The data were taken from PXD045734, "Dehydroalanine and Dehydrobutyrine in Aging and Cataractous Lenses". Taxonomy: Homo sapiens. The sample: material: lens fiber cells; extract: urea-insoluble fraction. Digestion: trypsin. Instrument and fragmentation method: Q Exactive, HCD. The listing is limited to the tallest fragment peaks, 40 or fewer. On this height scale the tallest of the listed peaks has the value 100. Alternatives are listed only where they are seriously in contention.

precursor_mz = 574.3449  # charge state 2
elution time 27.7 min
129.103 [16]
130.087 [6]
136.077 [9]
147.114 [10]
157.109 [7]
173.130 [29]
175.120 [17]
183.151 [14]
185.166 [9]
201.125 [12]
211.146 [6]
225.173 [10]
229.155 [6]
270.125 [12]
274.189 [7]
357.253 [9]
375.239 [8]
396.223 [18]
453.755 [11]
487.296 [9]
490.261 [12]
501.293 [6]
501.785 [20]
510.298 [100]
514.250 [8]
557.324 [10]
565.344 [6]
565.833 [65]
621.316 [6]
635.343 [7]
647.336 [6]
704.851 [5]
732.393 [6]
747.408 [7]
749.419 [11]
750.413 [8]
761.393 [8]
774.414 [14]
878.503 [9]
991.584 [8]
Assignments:
y1-H2O 129.103
y1-NH3 130.087
y1 147.114
y3 357.253
b6++ 396.223
y8-H2O++ 487.296
b8++ 501.293
precursor-H2O++ 565.344
precursor-NH3++ 565.833
b5 635.343
b6-NH3 774.414
y7 878.503
y8 991.584
Suggested sequence: RLMSFRPIK
Estimated confidence: secure
Other candidates: none in contention
Formula: C52H90N16O11S; Protein match: Beta-crystallin B1 (CRYBB1, P53674); Protein positions: 135-143; Neutral mass: 1146.675 Da; Peptide ends: one end was not made by the enzyme; Residues whose order the peaks leave open: M3-F5, P7-I8